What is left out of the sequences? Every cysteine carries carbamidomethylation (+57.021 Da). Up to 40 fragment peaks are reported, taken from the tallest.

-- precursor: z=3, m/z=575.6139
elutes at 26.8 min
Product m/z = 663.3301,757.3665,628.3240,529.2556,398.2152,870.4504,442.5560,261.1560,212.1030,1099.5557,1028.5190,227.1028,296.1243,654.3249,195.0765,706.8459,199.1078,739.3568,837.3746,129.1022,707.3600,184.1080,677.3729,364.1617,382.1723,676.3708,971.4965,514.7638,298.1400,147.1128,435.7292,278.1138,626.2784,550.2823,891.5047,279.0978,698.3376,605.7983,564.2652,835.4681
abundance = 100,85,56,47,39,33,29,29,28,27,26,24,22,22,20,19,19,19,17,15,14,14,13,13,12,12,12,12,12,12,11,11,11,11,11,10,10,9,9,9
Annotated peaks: y1+ (147.11), y2+ (261.16), y3+ (398.22), y4+ (529.26), y5+ (628.32), y6+ (757.37), y7+ (870.45), y7++ (435.73), y8+ (971.50), y9+ (1028.52), y9++ (514.76), y10+ (1099.56), y10++ (550.28), y12++ (663.33), y13++ (706.85), b2+ (212.10), b6+ (626.28), y1-H2O+ (129.10), y6-H2O+ (739.36), y11-H2O++ (605.80), y12-H2O++ (654.32), y13-NH3++ (698.34), b2-NH3+ (195.08), b3-NH3+ (296.12), b4-H2O+ (382.17), b9-H2O+ (837.37), a2+ (184.11), int(PT) (199.11), int(PE) (227.10), int(PEA) (298.14)
Top hit: NPTSPEAGTLEVMHNK
Reliability: 0.99
PTMs: none; Formula: C72H117N21O26S; Theoretical neutral mass: 1723.8199 Da; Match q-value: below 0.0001

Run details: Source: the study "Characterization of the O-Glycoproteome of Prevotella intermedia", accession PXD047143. The specimen is from Prevotella intermedia ATCC 25611 = DSM 20706. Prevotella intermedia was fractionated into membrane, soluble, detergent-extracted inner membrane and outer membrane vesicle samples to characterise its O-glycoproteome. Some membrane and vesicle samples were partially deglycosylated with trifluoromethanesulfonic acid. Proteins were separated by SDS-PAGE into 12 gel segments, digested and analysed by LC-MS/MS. Recorded for this sample: strain: ATCC 25611. Proteolysis was carried out with trypsin. Data were collected on Orbitrap Fusion Lumos.